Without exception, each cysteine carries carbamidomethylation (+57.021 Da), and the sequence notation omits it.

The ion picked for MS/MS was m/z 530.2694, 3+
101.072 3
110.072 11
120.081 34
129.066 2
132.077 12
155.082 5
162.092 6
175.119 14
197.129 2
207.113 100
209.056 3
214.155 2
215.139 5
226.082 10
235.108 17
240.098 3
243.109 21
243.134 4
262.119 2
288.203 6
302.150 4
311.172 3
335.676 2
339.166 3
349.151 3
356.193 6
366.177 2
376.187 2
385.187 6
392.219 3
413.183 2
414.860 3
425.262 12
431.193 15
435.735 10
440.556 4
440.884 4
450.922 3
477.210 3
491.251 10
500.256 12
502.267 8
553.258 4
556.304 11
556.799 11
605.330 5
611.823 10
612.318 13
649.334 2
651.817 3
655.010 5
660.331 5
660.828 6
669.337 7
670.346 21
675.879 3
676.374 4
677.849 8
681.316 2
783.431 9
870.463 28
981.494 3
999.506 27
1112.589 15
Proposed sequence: SFNQLESLNMHLR
How sure: 99%
Mods: none
Molecular formula: C68H109N21O21S
Monoisotopic mass: 1587.7828 Da
Mass error: +2.3 ppm
Cleavages seen: 11 of 12
Order not fixed by the main ion series: S1-F2
Labelled peaks: 207.113: a2, 120.081: immonium F, 870.463: y7, 999.506: y8, 670.346: y5, 243.109: internal-NQ, 235.108: b2, 1112.589: y9, 175.119: y1, 612.318: y10-NH3^2+, 425.262: y3, 500.256: y8^2+, 556.799: y9^2+, 110.072: immonium H, 556.304: y4, 435.735: y7^2+, 491.251: y8-H2O^2+, 611.823: y10-H2O^2+, 783.431: y6, 677.849: y11^2+, 669.337: y11-NH3^2+, 288.203: y2, 356.193: internal-NQL, 215.139: internal-LE-CO, 243.134: internal-LE, 477.210: b4, 101.072: immonium Q, 349.151: b3, 981.494: y8-H2O, 392.219: y6^2+, 335.676: y5^2+, 262.119: internal-FN

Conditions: Organism: Homo sapiens. Sample details: strain: U2OS; material: cells; method: Q Exactive HF; fraction: F5. The digest was prepared with trypsin. MS2 fragmentation method: HCD.